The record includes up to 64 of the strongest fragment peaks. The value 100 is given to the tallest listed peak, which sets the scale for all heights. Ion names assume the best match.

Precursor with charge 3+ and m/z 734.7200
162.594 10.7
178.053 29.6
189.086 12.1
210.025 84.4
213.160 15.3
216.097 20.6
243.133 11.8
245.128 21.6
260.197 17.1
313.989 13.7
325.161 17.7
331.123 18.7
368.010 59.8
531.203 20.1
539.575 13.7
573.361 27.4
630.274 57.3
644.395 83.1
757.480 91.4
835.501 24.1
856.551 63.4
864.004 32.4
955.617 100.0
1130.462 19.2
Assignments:
y2 +LK	260.197
y5 +AEI	573.361
y6 +A	644.395
y7 +L	757.480
y8 +V	856.551
y9 +V	955.617
b2 +SQ	216.097
b3 +D	331.123
b5 +AE	531.203
b6 +V	630.274
b12-H2O	1130.462
int TS	189.086
int VL	213.160
int EI	243.133
Best hit: SQDAEVGDGTTSVVVLAAEILK
Match confidence: fairly confident, 90%
Modifications: none
Molecular formula: C94H160N24O36
Calculated mass: 2201.1427 Da
Mass error: -2.1 ppm
Explained intensity: 64%
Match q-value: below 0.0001
From protein: T-complex protein 1 subunit eta (cct-7, Q9TZS5)
Position in protein: 85-106
Precursor neutral mass: 2201.138 Da

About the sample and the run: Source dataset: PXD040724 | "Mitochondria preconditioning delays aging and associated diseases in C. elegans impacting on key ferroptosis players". Species sampled: Caenorhabditis elegans. Conditions of this sample: material: whole worms; extract: tryptic digest of worm lysate. Enzyme used for proteolysis: trypsin. Which instrument? Q Exactive.